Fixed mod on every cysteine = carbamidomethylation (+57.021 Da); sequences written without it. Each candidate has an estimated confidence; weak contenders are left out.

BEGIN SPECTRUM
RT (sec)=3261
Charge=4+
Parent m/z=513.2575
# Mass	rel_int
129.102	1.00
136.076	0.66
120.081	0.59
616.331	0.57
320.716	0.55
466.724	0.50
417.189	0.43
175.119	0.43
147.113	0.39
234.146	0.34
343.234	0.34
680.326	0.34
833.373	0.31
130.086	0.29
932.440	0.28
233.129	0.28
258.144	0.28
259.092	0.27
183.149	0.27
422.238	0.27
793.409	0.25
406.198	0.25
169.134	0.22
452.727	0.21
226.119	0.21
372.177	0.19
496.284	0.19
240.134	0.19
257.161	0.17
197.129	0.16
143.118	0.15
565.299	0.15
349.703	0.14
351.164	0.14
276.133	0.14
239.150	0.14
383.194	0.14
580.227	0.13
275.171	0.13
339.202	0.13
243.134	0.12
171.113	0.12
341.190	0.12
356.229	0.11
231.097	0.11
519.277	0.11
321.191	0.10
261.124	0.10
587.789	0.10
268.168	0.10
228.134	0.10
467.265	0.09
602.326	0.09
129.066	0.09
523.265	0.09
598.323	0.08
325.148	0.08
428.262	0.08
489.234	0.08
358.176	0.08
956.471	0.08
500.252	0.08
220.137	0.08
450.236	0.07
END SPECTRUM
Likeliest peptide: M[+15.9949]AHHSPVGVIELM[+15.9949]PIGDSK, probability 0.98
Modifications: oxidation on M1 and oxidation on M13; Calculated mass: 2049.0023 Da; Precursor mass error: -0.7 ppm; Bonds covered: 10 of 18; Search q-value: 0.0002; Source protein: Ornithine cyclodeaminase (arcB, Q73J22); Organism: Treponema denticola
Interpreted peaks: [(129.102, "y1-H2O"), (130.086, "y1-NH3"), (147.113, "y1"), (234.146, "y2"), (383.194, "internal PIGD"), (406.198, "y4"), (417.189, "b8^2"), (466.724, "b9^2"), (519.277, "y5"), (523.265, "b10^2"), (580.227, "b5"), (587.789, "b11^2"), (598.323, "y6-H2O"), (616.331, "y6"), (833.373, "b8"), (932.440, "b9")]

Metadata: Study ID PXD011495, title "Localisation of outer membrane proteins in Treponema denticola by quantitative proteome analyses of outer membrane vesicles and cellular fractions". Biological source: Treponema denticola ATCC 35405. Sample details: strain: ATCC 35405. Proteolysis was carried out with trypsin. Acquired on Q Exactive.